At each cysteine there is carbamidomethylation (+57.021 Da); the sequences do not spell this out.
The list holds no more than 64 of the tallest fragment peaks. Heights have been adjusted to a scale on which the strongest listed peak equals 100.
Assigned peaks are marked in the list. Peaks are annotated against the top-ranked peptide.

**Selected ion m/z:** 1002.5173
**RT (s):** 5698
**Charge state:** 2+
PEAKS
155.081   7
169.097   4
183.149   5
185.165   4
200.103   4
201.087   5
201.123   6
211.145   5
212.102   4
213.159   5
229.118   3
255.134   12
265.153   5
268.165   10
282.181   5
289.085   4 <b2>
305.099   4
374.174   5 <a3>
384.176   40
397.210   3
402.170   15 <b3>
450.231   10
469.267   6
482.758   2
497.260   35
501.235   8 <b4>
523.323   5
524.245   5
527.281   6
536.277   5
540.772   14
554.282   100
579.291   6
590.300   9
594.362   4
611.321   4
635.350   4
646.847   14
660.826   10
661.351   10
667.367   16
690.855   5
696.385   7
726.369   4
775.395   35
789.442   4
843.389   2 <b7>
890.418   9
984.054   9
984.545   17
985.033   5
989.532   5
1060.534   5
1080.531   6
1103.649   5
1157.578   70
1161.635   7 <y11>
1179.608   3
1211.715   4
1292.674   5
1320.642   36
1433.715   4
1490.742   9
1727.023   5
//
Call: (+42.01)-MDLVENVESSAVSDLILK - tentative
Neutral mass: 2003.020 Da

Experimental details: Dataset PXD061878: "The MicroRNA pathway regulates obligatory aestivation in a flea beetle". Species of origin: Psylliodes chrysocephalus. Sample details: material: whole body, adult females (pool of 4). Protease used: trypsin. MS instrument: Q Exactive | fragmentation: HCD.